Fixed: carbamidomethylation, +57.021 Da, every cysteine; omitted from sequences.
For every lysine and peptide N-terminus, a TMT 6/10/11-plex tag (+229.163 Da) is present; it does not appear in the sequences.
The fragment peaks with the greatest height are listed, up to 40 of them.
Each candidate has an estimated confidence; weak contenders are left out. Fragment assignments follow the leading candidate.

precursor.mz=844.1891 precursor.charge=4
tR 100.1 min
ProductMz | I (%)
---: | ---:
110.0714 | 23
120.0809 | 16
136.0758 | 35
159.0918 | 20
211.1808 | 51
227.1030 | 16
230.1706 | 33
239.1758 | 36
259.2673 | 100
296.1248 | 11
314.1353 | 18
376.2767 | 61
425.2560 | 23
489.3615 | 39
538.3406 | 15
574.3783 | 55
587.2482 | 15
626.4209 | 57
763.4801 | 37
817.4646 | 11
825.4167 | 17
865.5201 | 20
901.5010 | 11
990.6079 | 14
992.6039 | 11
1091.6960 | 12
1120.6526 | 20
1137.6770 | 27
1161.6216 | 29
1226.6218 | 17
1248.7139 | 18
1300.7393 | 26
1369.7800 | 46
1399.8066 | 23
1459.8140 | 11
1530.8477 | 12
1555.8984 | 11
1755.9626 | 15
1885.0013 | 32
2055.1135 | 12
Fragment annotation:
  865.5201 b3 +YKD
  1091.6960 b5 +LL
  1369.7800 b7 +YD
  1755.9626 b11
  1885.0013 b12 +E
  2055.1135 b14 +IG
  110.0714 imm(H)
  136.0758 imm(Y)
  230.1706 whole tag
Plausible peptides:
  YKDLLYDVGTEEIGHVEM[Oxidation]LATM[Oxidation]ISR: probable, 90%
Modified residues: oxidation on M18 and oxidation on M22
Formula: C143[13C]8H243N33[15N]2O47S2
Calculated mass: 3372.7351 Da
Cleavages seen: 6 of 24
Protein match: Uncharacterized protein YjqC (yjqC, O34423)
Protein positions: 55-79
Organism: Bacillus subtilis
Neutral mass: 3372.727 Da
Order not shown by the fragments: Y1-D3, Y6-D7, V8-E11, I13-G14, H15-R25

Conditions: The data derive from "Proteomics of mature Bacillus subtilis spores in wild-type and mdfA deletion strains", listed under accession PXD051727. Species of origin: Bacillus subtilis PY79. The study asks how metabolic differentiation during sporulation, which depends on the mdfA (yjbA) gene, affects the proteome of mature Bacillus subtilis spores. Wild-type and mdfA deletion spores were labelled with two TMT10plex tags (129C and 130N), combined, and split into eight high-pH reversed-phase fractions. Conditions of this sample: strain: PY79; material: mature spores; extract: high pH reversed-phase peptide fraction; fraction: 5. Protein cleavage by trypsin. MS used: Orbitrap Fusion.